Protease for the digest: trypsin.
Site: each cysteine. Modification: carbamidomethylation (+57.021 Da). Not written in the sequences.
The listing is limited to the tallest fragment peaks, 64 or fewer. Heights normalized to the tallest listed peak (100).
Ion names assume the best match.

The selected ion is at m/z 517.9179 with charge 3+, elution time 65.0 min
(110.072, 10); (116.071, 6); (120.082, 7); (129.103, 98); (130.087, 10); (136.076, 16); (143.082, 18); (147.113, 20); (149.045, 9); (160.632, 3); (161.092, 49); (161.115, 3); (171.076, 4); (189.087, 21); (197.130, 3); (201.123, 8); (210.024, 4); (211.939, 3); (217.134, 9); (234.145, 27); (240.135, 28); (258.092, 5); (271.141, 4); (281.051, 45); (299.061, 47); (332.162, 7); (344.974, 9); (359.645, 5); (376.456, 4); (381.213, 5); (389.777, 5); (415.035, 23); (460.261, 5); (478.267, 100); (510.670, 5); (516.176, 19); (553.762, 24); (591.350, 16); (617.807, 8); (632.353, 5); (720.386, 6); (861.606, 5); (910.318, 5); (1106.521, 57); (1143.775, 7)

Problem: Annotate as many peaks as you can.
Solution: y1 147.113, y2 234.145, y3 381.213, y4 478.267, y5 591.350, y6 720.386, y9 1106.521, y9 2+ 553.762, y10 2+ 617.807, b2 189.087, y1-H2O 129.103, y1-NH3 130.087, b2-H2O 171.076, a2 161.092, internal PC 258.092, internal PFS 332.162, internal PCEE 516.176, immonium F 120.082

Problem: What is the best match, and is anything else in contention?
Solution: TSEKPCEEIPFSK
Est. probability: 99%

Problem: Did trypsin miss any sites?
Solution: Missed sites: 0.